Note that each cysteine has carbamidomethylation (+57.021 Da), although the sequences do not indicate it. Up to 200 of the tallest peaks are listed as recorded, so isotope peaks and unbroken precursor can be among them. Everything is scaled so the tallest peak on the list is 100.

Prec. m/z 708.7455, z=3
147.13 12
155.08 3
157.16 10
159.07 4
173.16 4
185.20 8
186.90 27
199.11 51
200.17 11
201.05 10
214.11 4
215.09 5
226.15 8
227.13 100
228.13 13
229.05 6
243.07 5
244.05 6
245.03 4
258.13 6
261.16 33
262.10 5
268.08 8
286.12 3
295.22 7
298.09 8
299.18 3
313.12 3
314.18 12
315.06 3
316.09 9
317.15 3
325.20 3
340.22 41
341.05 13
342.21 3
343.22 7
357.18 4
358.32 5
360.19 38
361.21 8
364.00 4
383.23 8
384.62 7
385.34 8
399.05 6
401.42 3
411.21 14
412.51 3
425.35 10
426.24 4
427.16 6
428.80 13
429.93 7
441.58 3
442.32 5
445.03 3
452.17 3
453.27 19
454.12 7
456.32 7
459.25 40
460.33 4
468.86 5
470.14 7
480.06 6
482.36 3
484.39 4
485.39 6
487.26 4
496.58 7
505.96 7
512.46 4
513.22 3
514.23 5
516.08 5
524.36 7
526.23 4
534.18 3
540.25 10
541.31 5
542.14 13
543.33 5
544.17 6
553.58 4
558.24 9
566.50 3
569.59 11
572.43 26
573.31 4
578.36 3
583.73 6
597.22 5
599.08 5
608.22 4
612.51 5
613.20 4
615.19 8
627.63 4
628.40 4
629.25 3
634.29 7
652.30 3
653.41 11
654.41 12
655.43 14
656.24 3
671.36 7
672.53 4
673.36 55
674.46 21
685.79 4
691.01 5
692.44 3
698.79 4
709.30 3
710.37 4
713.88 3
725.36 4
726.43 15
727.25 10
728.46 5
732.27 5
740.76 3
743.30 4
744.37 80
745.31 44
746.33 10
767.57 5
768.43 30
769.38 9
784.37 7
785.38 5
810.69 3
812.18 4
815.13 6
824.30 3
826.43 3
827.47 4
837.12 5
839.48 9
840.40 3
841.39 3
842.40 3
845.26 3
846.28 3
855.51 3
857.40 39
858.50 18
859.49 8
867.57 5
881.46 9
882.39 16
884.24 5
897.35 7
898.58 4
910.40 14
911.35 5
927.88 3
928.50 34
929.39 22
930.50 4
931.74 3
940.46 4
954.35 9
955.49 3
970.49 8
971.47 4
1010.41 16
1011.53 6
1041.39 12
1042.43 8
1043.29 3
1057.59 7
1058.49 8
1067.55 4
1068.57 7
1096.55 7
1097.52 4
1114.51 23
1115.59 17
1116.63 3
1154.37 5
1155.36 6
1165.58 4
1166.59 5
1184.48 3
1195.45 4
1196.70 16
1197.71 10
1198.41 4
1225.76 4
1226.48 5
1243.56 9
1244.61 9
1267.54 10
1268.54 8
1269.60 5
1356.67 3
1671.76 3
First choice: LLIIAEDIEGEALATLVVNK
Estimated probability: 99%
Next best: -
Formula: C96H166N22O31; Precursor error: +2.7 ppm; Matched intensity: 51%; Backbone bonds with an ion: 18 of 19; From protein: Chaperonin GroEL (groEL, D6GT67); Residues: 245-264
Explained peaks: 147.13 = y1, 199.11 = a2, 227.13 = b2, 261.16 = y2, 340.22 = b3, 360.19 = y3, 361.21 = y3 isotope, 453.27 = b4, 454.12 = b4 isotope, 459.25 = y4, 460.33 = y4 isotope, 524.36 = b5, 558.24 = y11^2, 572.43 = y5, 573.31 = y5 isotope, 653.41 = b6, 655.43 = y6-18, 656.24 = y6-18 isotope, 673.36 = y6, 674.46 = y6 isotope, 726.43 = b14^2 or y7-18, 744.37 = y7, 745.31 = y7 isotope, 768.43 = b7, 769.38 = b7 isotope, 839.48 = y8-18, 840.40 = y8-18 isotope, 857.40 = y8, 858.50 = y8 isotope, 881.46 = b8, 928.50 = y9, 929.39 = y9 isotope, 1010.41 = b9, 1011.53 = b9 isotope, 1057.59 = y10, 1067.55 = b10, 1114.51 = y11, 1115.59 = y11 isotope, 1196.70 = b11, 1197.71 = b11 isotope, 1243.56 = y12, 1267.54 = b12, 1268.54 = b12 isotope, 1356.67 = y13, 1671.76 = y16

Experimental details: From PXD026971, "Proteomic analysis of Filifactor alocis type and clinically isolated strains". The sample material stems from Filifactor alocis. Digest: trypsin. How were the spectra acquired? On Orbitrap Fusion, using HCD. MS2 resolution: low (0.5 m/z tolerance).